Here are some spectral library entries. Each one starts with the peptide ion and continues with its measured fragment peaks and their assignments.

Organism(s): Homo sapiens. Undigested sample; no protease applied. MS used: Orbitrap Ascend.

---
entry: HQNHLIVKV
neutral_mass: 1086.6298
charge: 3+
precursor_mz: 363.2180
m_z: [110.071,114.023,118.086,120.081,124.040,127.039,129.102,132.102,134.118,149.024,149.879,173.129,181.086,185.894,199.180,203.905,205.051,228.171,240.135,245.622,246.167,246.181,251.047,259.117,260.132,260.151,266.125,281.119,283.899,299.129,305.156,305.209,311.151,317.140,322.091,327.127,345.136,345.651,358.207,372.202,408.738,489.235,494.789,500.200,517.227,589.310,630.311,727.270,757.408,757.702]
h: [604,61,112,90,60,63,999,121,80,112,62,305,86,130,109,173,71,147,91,39,78,352,213,195,74,69,188,75,76,106,119,96,87,75,130,146,310,70,132,93,84,822,174,145,446,87,629,624,227,112]
ann: ["immonium H",null,"y1",null,null,null,null,null,null,null,null,"y3++",null,null,null,null,null,"y2-H2O",null,null,null,"y2",null,"b4++",null,null,"b2",null,null,null,null,null,null,null,null,null,null,null,null,"b6++",null,"a4",null,"b4-NH3","b4",null,"b5",null,null,null]
Chance of being right: 99%

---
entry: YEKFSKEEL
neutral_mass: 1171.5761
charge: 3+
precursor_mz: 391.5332
m_z: [119.049,120.081,129.102,132.102,136.076,147.044,149.023,167.034,195.113,222.124,231.035,240.135,243.133,265.119,293.114,456.744,474.235,492.246,602.332,605.316,621.288,634.334,731.374,749.385,752.382,878.432,880.480,884.486,945.499,991.511,1013.532,1041.524]
h: [25,26,71,20,169,32,999,47,10,11,11,37,12,25,11,11,12,12,14,18,10,18,10,14,31,17,11,18,12,37,40,38]
ann: [null,"immonium F",null,"y1","immonium Y",null,null,null,null,null,null,null,"y2-H2O","a2","b2",null,null,null,null,"y5",null,null,null,null,"y6",null,"y7",null,null,"y8-H2O",null,null]
Chance of being right: 99%

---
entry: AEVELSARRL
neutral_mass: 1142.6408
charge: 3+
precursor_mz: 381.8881
m_z: [110.071,120.081,121.101,129.102,136.076,137.060,155.081,162.068,173.092,182.082,183.113,197.128,201.087,201.123,229.119,233.103,236.013,241.144,248.050,250.028,262.013,264.046,276.043,290.025,292.040,300.217,301.110,301.690,310.051,322.049,328.061,329.104,331.099,336.067,346.137,347.115,347.150,364.023,364.062,364.098,364.148,364.181,364.213,364.249,423.019,423.254,471.264,498.315,528.304,585.345,599.297,602.374,698.433,715.460,731.417,827.475,830.484,844.498,888.429,943.569,959.527,1030.624,1054.597,1072.611]
h: [26,73,19,47,65,34,81,19,199,24,39,23,67,63,49,23,21,239,25,18,20,19,18,21,43,41,56,75,18,21,18,89,27,35,42,46,23,23,28,43,52,35,58,32,31,24,39,24,31,126,22,26,34,151,102,35,510,204,20,999,128,88,98,279]
ann: [null,null,null,null,null,null,null,null,"a2",null,"internal-LS-H2O",null,"b2","internal-LS","internal-EV",null,null,null,null,null,null,null,null,null,null,null,null,"y5++",null,null,null,null,null,null,null,null,null,null,null,null,null,null,null,null,null,null,null,"y4-NH3",null,"y5-NH3",null,"y5","y6-NH3","y6",null,"y7-NH3",null,"y7",null,"y8",null,null,"y9-H2O","y9"]
Chance of being right: 99%

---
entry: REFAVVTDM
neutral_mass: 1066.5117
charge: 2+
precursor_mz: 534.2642
m_z: [120.081,129.102,132.102,133.032,135.035,136.076,150.058,170.154,171.077,173.092,173.129,183.113,189.087,200.080,201.124,216.098,217.082,219.080,221.085,231.170,233.165,247.075,249.160,265.085,295.166,298.140,366.133,376.630,382.667,393.218,397.135,401.166,402.224,412.708,426.762,456.293,465.200,476.261,504.257,509.133,558.306,575.331,603.325,609.137,624.373,674.399,702.394,708.210,709.250,721.372,737.248,759.410,773.396,775.447,785.434,791.409,803.442,806.305,824.417,838.257,852.467,909.326,918.469,936.471]
h: [52,69,48,111,41,108,229,87,81,58,51,52,106,29,42,48,268,51,50,34,67,43,55,366,32,49,114,26,30,33,39,34,36,30,30,41,28,38,163,38,27,243,999,83,29,367,974,56,91,32,32,109,37,149,170,102,516,55,36,180,61,165,783,28]
ann: ["immonium F",null,null,null,null,null,"y1",null,null,null,"internal-VT-CO","internal-VT-H2O","internal-TD-CO",null,"internal-VT",null,"internal-TD",null,null,null,null,"y2-H2O",null,"y2",null,null,"y3",null,null,"b7-H2O++",null,null,"b7++",null,null,null,"y4","a4","b4",null,null,"a5","b5",null,null,"a6","b6",null,null,null,null,null,null,"a7","b7-H2O",null,"b7",null,null,null,null,null,"b8",null]
Chance of being right: 99%